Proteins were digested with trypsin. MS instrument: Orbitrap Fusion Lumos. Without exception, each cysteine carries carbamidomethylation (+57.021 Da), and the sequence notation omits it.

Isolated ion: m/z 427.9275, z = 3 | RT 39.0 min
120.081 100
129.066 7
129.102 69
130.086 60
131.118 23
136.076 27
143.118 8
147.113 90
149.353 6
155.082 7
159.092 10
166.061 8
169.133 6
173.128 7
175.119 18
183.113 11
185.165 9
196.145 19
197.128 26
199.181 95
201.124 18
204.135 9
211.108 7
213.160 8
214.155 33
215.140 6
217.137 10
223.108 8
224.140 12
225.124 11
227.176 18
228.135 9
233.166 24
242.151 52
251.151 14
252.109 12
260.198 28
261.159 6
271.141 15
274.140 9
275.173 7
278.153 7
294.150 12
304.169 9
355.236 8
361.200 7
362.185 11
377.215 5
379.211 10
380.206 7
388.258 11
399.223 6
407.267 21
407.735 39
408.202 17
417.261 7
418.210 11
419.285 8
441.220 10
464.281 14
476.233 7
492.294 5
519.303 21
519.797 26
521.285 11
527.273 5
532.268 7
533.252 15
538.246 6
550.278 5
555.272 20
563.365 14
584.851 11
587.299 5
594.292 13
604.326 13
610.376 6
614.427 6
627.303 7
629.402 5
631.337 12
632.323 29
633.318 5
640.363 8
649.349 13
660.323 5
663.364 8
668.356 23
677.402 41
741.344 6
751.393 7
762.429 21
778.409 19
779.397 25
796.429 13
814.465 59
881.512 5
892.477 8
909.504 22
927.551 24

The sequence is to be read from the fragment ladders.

Taking the precursor at m/z 427.9275 with its charge of 3+, we get a neutral mass of 1280.761 Da.

y fragments, read from the C-terminus, starting with one water and one proton (19.018):
y1 147.113: +128.095 = K
y2 260.198: +113.085 = L/I
y3 407.267: +147.069 = F
y 563.365: +156.098 = a gap (could be R, or G + V, in either order)
y 677.402: +114.037 = N
y 814.465: +137.063 = H
y 927.551: +113.086 = L/I
Delta mass, final y ion to intact peptide (MH+): 354.22 = an open gap

Stepping through the b ions from the N-terminus, beginning from a proton (1.007):
b2 227.176: +226.169 = tentatively L/I + L/I
b3 355.236: +128.060 = Q

What the steps support is [226.169 Da]QLHN[156.098 Da]FLK; they leave the rest open. L is written for L/I.

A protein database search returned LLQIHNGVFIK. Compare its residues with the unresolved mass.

The gap of 226.169 is LL, calculated 226.168.
The gap of 156.098 is GV, calculated 156.090.
Total: 1280.760 Da calculated, 1280.761 Da from the precursor.

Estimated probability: 99%
Assignments: 120.081 = imm F, 129.102 = y1-18, 130.086 = y1-17, 147.113 = y1, 199.181 = a2, 204.135 = y3^2+, 227.176 = b2, 260.198 = y2, 271.141 = internal-NGV, 304.169 = internal-GVF, 355.236 = b3, 379.211 = internal-QIH, 380.206 = b7-17^2+, 399.223 = y7-17^2+, 407.267 = y3, 407.735 = y7^2+, 408.202 = internal-HNGV, 418.210 = internal-NGVF, 464.281 = y8^2+, 492.294 = internal-LQIH, 519.797 = y9-17^2+, 563.365 = y5, 584.851 = y10^2+, 677.402 = y6, 814.465 = y7, 927.551 = y8